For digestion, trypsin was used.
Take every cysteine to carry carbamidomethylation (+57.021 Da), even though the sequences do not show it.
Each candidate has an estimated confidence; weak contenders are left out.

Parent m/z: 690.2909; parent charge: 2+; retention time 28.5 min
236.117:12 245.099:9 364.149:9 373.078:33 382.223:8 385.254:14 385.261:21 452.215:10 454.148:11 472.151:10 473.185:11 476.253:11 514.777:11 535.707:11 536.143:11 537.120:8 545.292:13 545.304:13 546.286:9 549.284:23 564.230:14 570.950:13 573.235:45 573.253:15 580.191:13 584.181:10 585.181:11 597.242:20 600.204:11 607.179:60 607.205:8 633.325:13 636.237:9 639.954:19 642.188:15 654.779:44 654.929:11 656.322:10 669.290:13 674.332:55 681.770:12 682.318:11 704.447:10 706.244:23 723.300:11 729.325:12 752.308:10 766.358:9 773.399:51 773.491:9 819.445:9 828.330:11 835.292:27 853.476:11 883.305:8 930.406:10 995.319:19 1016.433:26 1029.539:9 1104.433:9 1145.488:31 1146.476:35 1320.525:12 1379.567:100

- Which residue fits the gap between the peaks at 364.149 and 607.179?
  Taking the difference yields 243.030, in agreement with tyrosine (Y) with phosphorylation, residue mass 243.030.

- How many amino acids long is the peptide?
  A total of 10 residues.

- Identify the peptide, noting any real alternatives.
  AYEY(+79.97)VECPIR (confidence 99%)

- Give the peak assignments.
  [(1379.57, "precursor"), (607.18, "b4"), (674.33, "y5"), (773.40, "y6"), (573.24, "y8++"), (654.78, "y9++"), (1145.49, "y8"), (835.29, "b6"), (1016.43, "y7"), (706.24, "b5"), (995.32, "b7"), (385.25, "y3"), (564.23, "y8-H2O++"), (545.29, "y4"), (681.77, "precursor-NH3++"), (536.14, "int YEY(+79.97)"), (656.32, "y5-H2O"), (472.15, "int EY(+79.97)V"), (364.15, "b3")]

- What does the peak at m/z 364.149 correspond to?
  At m/z 364.149 the ion is b3, which denotes the first 3 residues (AYE), charge 1+.

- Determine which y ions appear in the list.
  y3, y4, y5, y6, y7, y8 and y9.

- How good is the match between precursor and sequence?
  The m/z calculates to 690.2887, so the error is +3.2 ppm.

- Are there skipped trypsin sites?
  Zero missed sites.